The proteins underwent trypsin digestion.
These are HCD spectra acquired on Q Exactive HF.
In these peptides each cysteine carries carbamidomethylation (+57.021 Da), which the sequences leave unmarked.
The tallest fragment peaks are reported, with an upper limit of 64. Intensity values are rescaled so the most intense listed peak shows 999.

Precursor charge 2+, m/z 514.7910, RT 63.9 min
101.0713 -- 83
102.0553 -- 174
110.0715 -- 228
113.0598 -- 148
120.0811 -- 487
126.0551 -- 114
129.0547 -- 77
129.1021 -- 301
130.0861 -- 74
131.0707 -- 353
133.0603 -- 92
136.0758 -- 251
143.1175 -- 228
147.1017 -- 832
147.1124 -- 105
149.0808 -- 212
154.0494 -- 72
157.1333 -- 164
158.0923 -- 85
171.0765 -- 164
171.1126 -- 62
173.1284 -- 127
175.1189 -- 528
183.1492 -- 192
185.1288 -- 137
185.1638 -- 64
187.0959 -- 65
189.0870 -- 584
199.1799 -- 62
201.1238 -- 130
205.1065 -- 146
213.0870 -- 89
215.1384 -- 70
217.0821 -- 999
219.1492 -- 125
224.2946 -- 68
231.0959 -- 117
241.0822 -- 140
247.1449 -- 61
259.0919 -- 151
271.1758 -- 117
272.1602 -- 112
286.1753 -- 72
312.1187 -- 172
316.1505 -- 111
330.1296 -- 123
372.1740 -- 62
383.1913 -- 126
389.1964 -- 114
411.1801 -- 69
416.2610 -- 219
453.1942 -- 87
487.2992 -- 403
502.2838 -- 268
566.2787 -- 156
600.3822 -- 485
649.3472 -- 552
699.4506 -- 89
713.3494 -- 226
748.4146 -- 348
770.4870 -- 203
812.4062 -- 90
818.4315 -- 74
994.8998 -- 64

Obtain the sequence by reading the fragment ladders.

For the precursor at m/z 514.7910 in charge state 2+, the neutral mass is 1027.567 Da.

y-ion series, C-terminus onward, starting at 19.018 (water plus a proton):
y1 175.1189: +156.1011 = R
y ion 416.2610: +241.1421 = possibly L/I + Q
y ion 487.2992: +71.0382 = A
y ion 600.3822: +113.0830 = L/I
y ion 699.4506: +99.0684 = V
y ion 770.4870: +71.0364 = A
Spacing between the final y ion and MH+: 258.09 = a gap consistent with E + E

b series, reading in from the N-terminus, initial value a proton (1.007):
b2 259.0919: +258.0846 = a gap consistent with E + E
b3 330.1296: +71.0377 = A

The steps fix (258.0846 Da)AVLA(241.1421 Da)R, where a mass stands for residues that they leave open. Each L may be isoleucine.

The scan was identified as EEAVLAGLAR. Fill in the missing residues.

258.0846 = EE (calculated 258.085)
241.1421 = GLA (calculated 241.143)
Its calculated mass is 1027.566 Da, and the precursor gives 1027.567.

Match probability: 99%
Peak labels:
* 175.12 = y1
* 600.38 = y6
* 487.30 = y5
* 416.26 = y4
* 770.49 = y8
* 102.06 = a1
* 312.12 = b3-H2O
* 259.09 = b2
* 241.08 = b2-H2O
* 330.13 = b3
* 231.10 = a2
* 699.45 = y7
* 158.09 = y1-NH3